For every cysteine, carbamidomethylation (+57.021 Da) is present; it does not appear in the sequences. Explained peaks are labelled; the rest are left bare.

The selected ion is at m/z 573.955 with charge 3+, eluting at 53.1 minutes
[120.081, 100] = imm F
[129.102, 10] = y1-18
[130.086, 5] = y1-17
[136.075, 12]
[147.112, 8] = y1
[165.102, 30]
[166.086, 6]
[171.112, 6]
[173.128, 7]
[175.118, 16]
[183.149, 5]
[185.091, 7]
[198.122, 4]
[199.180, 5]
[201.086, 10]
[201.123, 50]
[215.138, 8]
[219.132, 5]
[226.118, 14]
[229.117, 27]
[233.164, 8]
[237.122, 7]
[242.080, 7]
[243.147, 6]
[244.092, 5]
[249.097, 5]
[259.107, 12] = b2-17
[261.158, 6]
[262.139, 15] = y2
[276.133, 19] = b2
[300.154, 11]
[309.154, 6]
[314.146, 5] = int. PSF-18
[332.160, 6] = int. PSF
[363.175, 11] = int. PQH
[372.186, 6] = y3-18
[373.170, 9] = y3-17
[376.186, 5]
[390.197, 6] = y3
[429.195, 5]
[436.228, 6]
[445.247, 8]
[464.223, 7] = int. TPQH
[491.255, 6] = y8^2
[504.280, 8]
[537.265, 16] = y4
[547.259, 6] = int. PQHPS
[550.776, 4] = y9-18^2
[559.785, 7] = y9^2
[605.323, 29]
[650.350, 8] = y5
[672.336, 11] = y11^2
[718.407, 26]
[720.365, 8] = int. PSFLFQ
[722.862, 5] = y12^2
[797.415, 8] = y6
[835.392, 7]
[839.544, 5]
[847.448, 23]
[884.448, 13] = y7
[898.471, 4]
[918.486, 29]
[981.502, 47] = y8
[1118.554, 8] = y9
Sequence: FQTPQHPSFLFQDK [confident]
PTMs: none
Calculated monoisotopic mass: 1718.8417 Da
Share of listed intensity explained: 46%
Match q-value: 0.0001
Protein: Galectin-3-binding protein (LGALS3BP, Q08380)
Peptide ends: one end was not made by the enzyme
Residues whose order the peaks leave open: F1-Q2, P4-Q5

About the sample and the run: Source species: Homo sapiens. Conditions of this sample: material: saliva. Proteins were proteolysed with trypsin. Spectra were recorded on Q Exactive using HCD fragmentation.